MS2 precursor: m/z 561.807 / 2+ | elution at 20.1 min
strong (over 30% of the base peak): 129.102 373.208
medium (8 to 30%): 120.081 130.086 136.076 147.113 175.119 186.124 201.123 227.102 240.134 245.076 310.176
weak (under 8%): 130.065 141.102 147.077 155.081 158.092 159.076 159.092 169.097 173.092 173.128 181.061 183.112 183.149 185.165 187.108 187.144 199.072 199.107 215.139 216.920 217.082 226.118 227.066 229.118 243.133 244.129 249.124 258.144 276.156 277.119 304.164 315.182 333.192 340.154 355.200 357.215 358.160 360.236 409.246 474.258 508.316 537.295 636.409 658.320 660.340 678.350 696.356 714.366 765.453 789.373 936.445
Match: EDLEKVVYK
Conf.: near certain, 99%
Calculated mass: 1121.5968 Da | Explained intensity: 46% | Bonds covered: 7 of 8 | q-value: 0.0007 | Measured neutral mass: 1121.599 Da | Order not shown by the fragments: E1-D2
Ion assignments: 129.102 y1-18, 130.086 y1-17, 136.076 Y immonium, 147.113 y1, 217.082 a2, 227.066 b2-18, 245.076 b2, 310.176 y2, 340.154 b3-18, 357.215 EKV internal, 358.160 b3, 409.246 y3, 508.316 y4, 636.409 y5, 696.356 b6-18, 714.366 b6, 765.453 y6

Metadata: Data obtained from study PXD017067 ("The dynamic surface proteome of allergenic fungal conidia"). The study profiles surface-exposed and secreted proteins of allergenic fungal conidia by trypsin shaving, comparing the Aspergillus fumigatus surface proteome across growth temperatures and germination stages, and extends the comparison to Alternaria alternata, Penicillium rubens and Cladosporium herbarum. Conditions of this sample: organism: Alternaria alternata; material: resting conidia. Proteins were digested with trypsin. Instrument: Q Exactive.